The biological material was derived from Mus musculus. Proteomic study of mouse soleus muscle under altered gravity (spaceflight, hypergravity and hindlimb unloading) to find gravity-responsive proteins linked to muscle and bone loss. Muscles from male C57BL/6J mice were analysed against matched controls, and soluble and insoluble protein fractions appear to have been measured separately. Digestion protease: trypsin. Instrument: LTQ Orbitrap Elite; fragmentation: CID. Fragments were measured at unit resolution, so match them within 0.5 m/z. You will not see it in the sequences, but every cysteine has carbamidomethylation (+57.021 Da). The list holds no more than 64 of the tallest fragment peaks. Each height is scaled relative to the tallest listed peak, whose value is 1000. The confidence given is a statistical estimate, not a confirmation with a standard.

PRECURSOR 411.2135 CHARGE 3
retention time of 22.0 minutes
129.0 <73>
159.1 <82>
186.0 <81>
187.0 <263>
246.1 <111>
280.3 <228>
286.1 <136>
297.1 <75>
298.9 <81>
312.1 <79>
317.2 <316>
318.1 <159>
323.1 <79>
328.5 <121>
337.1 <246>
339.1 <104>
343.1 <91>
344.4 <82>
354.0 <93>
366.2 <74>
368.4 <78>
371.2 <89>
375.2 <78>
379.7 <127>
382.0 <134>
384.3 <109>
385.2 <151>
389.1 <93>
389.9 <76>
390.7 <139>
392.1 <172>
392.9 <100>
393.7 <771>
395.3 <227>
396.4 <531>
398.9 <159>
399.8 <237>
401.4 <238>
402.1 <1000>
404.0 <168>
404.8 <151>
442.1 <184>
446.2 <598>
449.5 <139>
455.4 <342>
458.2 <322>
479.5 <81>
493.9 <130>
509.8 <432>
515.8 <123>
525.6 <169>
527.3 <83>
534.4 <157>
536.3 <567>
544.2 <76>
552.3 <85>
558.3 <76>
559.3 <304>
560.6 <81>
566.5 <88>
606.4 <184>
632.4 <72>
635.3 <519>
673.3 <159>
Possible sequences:
  SKEQAELEAAR	80%
Neutral mass: 1230.619 Da
Annotation:
y2	246.1
y5²⁺	280.3
y3	317.2
b6²⁺	337.1
b7²⁺	393.7
y4	446.2
b8²⁺	458.2
b9²⁺	493.9
b5	544.2
y5	559.3
b6	673.3